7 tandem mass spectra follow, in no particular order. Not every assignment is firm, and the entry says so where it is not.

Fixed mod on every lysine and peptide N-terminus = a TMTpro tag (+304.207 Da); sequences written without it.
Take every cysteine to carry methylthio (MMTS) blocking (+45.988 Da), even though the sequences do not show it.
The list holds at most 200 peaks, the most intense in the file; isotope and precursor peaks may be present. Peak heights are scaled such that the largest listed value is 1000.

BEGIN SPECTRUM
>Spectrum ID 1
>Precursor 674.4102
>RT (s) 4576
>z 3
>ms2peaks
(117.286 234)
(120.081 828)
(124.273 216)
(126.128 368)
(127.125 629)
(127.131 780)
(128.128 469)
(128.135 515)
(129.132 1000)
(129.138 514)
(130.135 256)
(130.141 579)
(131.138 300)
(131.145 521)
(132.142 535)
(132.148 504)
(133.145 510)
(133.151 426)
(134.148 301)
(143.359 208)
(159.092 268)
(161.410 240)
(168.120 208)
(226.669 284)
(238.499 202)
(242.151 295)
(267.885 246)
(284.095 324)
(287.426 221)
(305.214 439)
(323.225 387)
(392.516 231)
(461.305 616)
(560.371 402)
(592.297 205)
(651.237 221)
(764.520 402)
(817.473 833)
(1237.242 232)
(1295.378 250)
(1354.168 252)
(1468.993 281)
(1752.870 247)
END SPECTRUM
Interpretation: GVVQELQQAISKL (75%); or anything else (25%)
Ion assignments: 129.132 (reporter), 817.473 (b5), 127.131 (reporter), 127.125 (reporter), 461.305 (b2), 130.141 (reporter), 132.142 (reporter), 131.145 (reporter), 128.135 (reporter), 129.138 (reporter), 133.145 (reporter), 132.148 (reporter), 128.128 (reporter), 305.214 (tag ion), 133.151 (reporter), 764.520 (y4), 560.371 (b3), 126.128 (reporter), 134.148 (reporter), 131.138 (reporter), 130.135 (reporter)

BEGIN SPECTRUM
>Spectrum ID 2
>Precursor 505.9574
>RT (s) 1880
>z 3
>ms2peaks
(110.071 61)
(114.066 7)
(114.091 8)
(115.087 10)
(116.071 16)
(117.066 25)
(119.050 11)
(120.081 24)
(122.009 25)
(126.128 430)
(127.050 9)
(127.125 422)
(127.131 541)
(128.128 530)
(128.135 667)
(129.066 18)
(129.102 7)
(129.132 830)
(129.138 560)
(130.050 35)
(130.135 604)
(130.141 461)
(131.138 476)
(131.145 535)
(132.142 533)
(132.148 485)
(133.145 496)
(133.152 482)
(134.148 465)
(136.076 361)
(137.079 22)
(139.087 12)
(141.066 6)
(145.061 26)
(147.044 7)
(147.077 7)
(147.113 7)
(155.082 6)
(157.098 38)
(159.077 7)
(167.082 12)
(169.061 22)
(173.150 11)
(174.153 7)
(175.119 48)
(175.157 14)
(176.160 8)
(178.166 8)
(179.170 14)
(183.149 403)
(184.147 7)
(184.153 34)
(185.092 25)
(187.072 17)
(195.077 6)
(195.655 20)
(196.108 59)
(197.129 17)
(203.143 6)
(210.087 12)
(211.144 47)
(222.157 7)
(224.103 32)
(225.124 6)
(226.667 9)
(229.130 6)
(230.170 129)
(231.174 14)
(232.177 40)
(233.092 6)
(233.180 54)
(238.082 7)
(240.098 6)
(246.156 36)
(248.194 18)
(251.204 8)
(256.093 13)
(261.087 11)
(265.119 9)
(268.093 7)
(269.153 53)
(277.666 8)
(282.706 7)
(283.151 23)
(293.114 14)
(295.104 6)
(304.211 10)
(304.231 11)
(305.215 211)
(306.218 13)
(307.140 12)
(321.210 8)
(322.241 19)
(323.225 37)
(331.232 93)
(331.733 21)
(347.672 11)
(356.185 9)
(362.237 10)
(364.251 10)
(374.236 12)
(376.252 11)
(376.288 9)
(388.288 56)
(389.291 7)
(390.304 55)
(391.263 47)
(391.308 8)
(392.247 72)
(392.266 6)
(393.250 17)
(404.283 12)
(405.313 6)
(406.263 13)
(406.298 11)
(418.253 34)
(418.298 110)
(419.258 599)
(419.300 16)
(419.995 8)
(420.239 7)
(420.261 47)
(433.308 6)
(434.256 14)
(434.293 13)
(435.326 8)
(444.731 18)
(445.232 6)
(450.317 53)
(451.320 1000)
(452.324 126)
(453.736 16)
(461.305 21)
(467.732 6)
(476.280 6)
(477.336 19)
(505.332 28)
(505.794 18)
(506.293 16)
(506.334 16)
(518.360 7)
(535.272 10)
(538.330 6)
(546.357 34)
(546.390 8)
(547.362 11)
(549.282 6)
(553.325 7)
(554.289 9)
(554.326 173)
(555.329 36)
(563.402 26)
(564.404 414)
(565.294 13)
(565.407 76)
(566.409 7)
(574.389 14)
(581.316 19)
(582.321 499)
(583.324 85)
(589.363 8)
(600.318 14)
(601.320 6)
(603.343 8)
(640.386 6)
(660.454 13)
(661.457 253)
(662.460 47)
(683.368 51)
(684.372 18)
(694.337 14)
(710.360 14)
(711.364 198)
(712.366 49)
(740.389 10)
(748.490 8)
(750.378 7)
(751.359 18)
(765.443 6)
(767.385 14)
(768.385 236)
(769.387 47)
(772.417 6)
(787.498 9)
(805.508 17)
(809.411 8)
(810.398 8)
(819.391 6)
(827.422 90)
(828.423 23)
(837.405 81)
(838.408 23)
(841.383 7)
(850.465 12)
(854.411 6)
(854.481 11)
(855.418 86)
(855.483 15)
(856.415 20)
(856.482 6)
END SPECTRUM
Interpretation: NYEGSPIK (99%)
Mods: only the fixed ones
Backbone bonds with an ion: 7 of 7
Protein: Nucleophosmin (NPM1, P06748)
Species: Homo sapiens
Ion assignments: 451.320 (y1), 129.132 (reporter), 128.135 (reporter), 130.135 (reporter), 419.258 (b1), 129.138 (reporter), 127.131 (reporter), 131.145 (reporter), 132.142 (reporter), 128.128 (reporter), 582.321 (b2), 133.145 (reporter), 132.148 (reporter), 133.152 (reporter), 131.138 (reporter), 134.148 (reporter), 130.141 (reporter), 126.128 (reporter), 127.125 (reporter), 564.404 (y2), 183.149 (internal-PI-CO), 136.076 (Imm-Y), 661.457 (y3), 768.385 (b4), 305.215 (tag ion), 711.364 (b3), 554.326 (a2), 452.324 (y1 isotope), 331.232 (y3^2+), 827.422 (a5), 855.418 (b5), 583.324 (b2 isotope), 837.405 (b5-H2O), 565.407 (y2 isotope), 683.368 (a3), 712.366 (b3 isotope), 391.263 (a1), 769.387 (b4 isotope), 662.460 (y3 isotope), 211.144 (internal-PI), 157.098 (internal-SP-CO), 555.329 (a2 isotope), 184.153 (internal-PI-CO isotope), 145.061 (internal-GS), 117.066 (internal-GS-CO), 185.092 (internal-SP), 828.423 (a5 isotope), 838.408 (b5-H2O isotope), 137.079 (Imm-Y isotope), 169.061 (internal-EG-H2O), 331.733 (y3^2+ isotope), 856.415 (b5 isotope), 684.372 (a3 isotope), 751.359 (b4-NH3), 805.508 (y5), 187.072 (internal-EG), 293.114 (internal-YE), 694.337 (b3-NH3), 306.218 (tag ion isotope), 434.293 (y1-NH3), 565.294 (b2-NH3), 167.082 (internal-SP-H2O), 740.389 (a4), 787.498 (y5-H2O), 127.050 (internal-GS-H2O), 265.119 (internal-YE-CO), 546.390 (y2-H2O), 748.490 (y4), 159.077 (internal-EG-CO), 566.409 (y2 2nd isotope), 750.378 (b4-H2O), 282.706 (y2^2+), 392.266 (a1 isotope), 433.308 (y1-H2O)

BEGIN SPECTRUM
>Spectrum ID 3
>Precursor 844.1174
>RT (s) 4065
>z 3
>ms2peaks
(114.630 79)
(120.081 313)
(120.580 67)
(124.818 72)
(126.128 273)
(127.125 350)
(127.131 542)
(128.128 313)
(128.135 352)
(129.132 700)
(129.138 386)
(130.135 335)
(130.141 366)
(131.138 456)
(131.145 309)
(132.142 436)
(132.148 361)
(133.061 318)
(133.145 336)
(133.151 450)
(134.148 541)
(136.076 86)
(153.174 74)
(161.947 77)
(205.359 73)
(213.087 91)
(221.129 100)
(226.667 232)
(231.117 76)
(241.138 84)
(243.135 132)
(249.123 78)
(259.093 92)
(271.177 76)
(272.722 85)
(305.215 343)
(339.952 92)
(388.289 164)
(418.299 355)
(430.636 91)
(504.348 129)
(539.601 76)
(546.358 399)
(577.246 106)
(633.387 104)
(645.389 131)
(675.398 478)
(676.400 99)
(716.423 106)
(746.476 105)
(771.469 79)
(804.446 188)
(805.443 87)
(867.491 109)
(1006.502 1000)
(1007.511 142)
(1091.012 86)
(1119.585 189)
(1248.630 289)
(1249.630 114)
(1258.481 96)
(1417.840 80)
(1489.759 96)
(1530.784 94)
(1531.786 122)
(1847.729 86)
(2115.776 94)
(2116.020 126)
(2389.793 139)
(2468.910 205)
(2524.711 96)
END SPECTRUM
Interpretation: LQEESDLELAKETFGVN (90%)
Mods: only the fixed ones
Backbone bonds with an ion: 7 of 16
Protein: Eukaryotic translation initiation factor 3 subunit J (EIF3J, O75822)
Species: Homo sapiens
Ion assignments: 1006.502 (b6), 129.132 (reporter), 127.131 (reporter), 134.148 (reporter), 675.398 (b3), 131.138 (reporter), 133.151 (reporter), 132.142 (reporter), 546.358 (b2), 129.138 (reporter), 130.141 (reporter), 132.148 (reporter), 418.299 (b1), 128.135 (reporter), 127.125 (reporter), 305.215 (tag ion), 133.145 (reporter), 130.135 (reporter), 120.081 (Imm-F), 128.128 (reporter), 131.145 (reporter), 1248.630 (b8), 126.128 (reporter), 1119.585 (b7), 804.446 (b4), 1007.511 (b6 isotope), 243.135 (internal-LE), 504.348 (internal-AK), 1249.630 (b8 isotope), 746.476 (internal-ELAK), 633.387 (internal-AKE), 221.129 (internal-TF-CO), 676.400 (b3 isotope), 259.093 (internal-EE), 805.443 (b4 isotope), 249.123 (internal-TF)

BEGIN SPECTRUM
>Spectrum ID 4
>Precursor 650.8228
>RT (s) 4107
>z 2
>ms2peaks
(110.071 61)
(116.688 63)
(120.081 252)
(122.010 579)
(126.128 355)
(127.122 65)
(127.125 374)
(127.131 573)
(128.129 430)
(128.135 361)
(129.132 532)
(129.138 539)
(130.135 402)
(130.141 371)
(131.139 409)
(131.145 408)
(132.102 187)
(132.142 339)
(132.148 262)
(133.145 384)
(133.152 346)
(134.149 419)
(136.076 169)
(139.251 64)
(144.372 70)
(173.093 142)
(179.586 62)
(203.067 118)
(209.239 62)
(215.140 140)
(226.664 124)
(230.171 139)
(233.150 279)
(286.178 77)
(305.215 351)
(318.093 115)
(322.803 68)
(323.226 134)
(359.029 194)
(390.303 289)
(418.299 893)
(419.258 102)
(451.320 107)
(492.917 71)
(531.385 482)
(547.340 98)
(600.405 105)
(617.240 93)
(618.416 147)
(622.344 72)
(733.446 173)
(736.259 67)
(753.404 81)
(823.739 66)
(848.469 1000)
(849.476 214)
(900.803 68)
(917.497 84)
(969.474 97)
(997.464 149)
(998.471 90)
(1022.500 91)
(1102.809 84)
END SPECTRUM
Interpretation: ILSDDCATL (99%)
Mods: only the fixed ones
Backbone bonds with an ion: 7 of 8
Protein: Ubiquitin carboxyl-terminal hydrolase 48 (USP48, Q86UV5)
Species: Homo sapiens
Ion assignments: 848.469 (b5), 418.299 (b1), 127.131 (reporter), 129.138 (reporter), 129.132 (reporter), 531.385 (b2), 128.129 (reporter), 134.149 (reporter), 131.139 (reporter), 131.145 (reporter), 130.135 (reporter), 133.145 (reporter), 127.125 (reporter), 130.141 (reporter), 128.135 (reporter), 126.128 (reporter), 305.215 (tag ion), 133.152 (reporter), 132.142 (reporter), 390.303 (a1), 233.150 (y2), 132.148 (reporter), 849.476 (b5 isotope), 733.446 (b4), 997.464 (b6), 618.416 (b3), 173.093 (internal-AT), 215.140 (y2-H2O), 203.067 (internal-SD), 318.093 (internal-SDD), 600.405 (b3-H2O), 969.474 (a6), 998.471 (b6 isotope), 286.178 (y3-H2O), 127.122 (reporter)

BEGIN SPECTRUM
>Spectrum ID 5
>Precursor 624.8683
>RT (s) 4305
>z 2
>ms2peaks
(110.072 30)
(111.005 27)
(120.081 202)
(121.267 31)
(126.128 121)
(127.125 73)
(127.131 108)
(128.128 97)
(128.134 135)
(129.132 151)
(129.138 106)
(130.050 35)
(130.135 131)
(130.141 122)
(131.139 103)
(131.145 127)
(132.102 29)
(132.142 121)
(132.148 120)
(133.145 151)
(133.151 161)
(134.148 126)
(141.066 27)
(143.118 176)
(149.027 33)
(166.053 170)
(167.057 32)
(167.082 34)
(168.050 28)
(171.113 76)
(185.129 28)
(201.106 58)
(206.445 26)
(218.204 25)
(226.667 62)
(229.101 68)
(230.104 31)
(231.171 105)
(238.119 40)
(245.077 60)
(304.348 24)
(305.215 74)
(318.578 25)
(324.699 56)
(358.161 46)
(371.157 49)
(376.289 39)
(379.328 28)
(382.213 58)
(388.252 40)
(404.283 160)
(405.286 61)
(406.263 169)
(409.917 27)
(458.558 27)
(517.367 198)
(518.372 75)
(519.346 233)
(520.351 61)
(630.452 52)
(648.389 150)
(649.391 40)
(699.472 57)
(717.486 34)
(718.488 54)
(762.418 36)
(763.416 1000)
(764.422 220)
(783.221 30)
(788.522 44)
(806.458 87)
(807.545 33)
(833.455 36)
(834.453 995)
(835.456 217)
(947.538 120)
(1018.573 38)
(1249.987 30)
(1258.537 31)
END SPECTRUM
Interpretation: TIEDAIAVL (99%)
Mods: only the fixed ones
Backbone bonds with an ion: 7 of 8
Protein: Coiled-coil domain-containing protein 124 (CCDC124, Q96CT7)
Species: Homo sapiens
Ion assignments: 763.416 (b4), 834.453 (b5), 519.346 (b2), 764.422 (b4 isotope), 835.456 (b5 isotope), 143.118 (internal-AV-CO), 406.263 (b1), 133.151 (reporter), 129.132 (reporter), 133.145 (reporter), 648.389 (b3), 128.134 (reporter), 130.135 (reporter), 131.145 (reporter), 134.148 (reporter), 130.141 (reporter), 126.128 (reporter), 132.142 (reporter), 947.538 (b6), 132.148 (reporter), 127.131 (reporter), 129.138 (reporter), 231.171 (y2), 131.139 (reporter), 128.128 (reporter), 806.458 (a5), 171.113 (internal-AV), 305.215 (tag ion), 127.125 (reporter), 520.351 (b2 isotope), 245.077 (internal-ED), 358.161 (internal-IED), 649.391 (b3 isotope), 1018.573 (b7), 185.129 (internal-AI)

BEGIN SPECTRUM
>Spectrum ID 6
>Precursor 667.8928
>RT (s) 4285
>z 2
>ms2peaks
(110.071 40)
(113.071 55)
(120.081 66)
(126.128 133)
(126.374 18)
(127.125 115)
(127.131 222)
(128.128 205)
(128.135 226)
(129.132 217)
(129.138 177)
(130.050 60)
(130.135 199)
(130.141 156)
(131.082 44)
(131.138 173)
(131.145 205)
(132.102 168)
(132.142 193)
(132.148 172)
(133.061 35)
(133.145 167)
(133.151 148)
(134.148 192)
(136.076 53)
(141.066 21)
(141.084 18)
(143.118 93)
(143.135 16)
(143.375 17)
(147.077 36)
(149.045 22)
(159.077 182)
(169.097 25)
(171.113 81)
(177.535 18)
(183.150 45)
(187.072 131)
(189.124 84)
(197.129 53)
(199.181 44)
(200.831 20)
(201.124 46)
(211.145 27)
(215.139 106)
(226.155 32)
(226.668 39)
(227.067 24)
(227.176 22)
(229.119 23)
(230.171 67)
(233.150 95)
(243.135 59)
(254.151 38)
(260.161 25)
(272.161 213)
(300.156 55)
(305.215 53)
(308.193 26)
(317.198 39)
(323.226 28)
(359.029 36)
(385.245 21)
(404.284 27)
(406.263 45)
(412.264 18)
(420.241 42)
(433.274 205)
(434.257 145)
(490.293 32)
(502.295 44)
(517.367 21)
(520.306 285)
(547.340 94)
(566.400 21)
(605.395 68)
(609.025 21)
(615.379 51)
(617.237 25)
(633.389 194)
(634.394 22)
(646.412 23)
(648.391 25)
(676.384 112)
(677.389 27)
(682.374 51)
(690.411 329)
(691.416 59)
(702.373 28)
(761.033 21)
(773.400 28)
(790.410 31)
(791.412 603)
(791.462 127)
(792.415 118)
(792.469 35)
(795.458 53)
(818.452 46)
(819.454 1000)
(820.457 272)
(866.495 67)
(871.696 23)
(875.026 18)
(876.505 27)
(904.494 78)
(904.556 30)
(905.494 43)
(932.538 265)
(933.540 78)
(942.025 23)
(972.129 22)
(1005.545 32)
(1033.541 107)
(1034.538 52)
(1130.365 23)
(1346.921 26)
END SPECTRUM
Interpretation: QSLGELIGTL (99%)
Mods: only the fixed ones
Backbone bonds with an ion: 7 of 9
Protein: Triosephosphate isomerase (TPI1, P60174)
Species: Homo sapiens
Ion assignments: 819.454 (b5), 690.411 (b4), 520.306 (b2), 820.457 (b5 isotope), 932.538 (b6), 128.135 (reporter), 127.131 (reporter), 129.132 (reporter), 272.161 (y3-H2O), 131.145 (reporter), 128.128 (reporter), 433.274 (b1), 130.135 (reporter), 633.389 (b3), 132.142 (reporter), 134.148 (reporter), 159.077 (internal-GT), 129.138 (reporter), 131.138 (reporter), 132.148 (reporter), 133.145 (reporter), 130.141 (reporter), 133.151 (reporter), 126.128 (reporter), 187.072 (internal-GE), 791.462 (a5), 127.125 (reporter), 215.139 (y2-H2O), 233.150 (y2), 143.118 (internal-LG-CO), 171.113 (internal-LG), 933.540 (b6 isotope), 605.395 (a3), 243.135 (internal-EL), 691.416 (b4 isotope), 300.156 (internal-LGE), 305.215 (tag ion), 615.379 (b3-H2O), 201.124 (internal-SL), 502.295 (b2-H2O), 199.181 (internal-LI-CO), 131.082 (internal-GT-CO), 792.469 (a5 isotope), 227.176 (internal-LI), 634.394 (b3 isotope), 385.245 (y4-H2O), 141.066 (internal-GT-H2O)

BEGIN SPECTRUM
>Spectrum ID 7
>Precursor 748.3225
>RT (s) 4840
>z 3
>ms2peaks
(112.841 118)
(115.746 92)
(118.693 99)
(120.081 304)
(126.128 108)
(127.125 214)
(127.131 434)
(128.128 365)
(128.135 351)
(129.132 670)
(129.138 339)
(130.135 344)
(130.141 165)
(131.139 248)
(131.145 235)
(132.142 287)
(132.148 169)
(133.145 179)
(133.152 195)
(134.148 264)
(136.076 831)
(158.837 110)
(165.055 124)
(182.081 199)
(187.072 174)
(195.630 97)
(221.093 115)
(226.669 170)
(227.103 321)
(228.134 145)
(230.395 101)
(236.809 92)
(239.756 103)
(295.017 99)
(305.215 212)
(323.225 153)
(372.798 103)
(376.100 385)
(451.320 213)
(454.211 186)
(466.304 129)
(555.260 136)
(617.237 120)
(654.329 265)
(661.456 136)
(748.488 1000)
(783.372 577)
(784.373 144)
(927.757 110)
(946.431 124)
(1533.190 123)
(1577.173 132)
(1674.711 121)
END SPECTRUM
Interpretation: CTVEYGEDLPECVQVY (90%)
Mods: only the fixed ones
Backbone bonds with an ion: 6 of 15
Protein: DNA (cytosine-5)-methyltransferase 1 (DNMT1, P26358)
Species: Homo sapiens
Ion assignments: 136.076 (Imm-Y), 129.132 (reporter), 783.372 (b4), 127.131 (reporter), 376.100 (internal-PEC), 128.128 (reporter), 128.135 (reporter), 130.135 (reporter), 129.138 (reporter), 132.142 (reporter), 654.329 (b3), 134.148 (reporter), 131.139 (reporter), 131.145 (reporter), 127.125 (reporter), 305.215 (tag ion), 182.081 (y1), 133.152 (reporter), 454.211 (b1), 133.145 (reporter), 132.148 (reporter), 130.141 (reporter), 784.373 (b4 isotope), 555.260 (b2), 946.431 (b5), 126.128 (reporter)

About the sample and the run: The sample is from Homo sapiens. Conditions of this sample: strain: LNCaP; material: nuclear lysate. Protease used: trypsin. Instrument used: Orbitrap Exploris 480. Fragmentation used: HCD.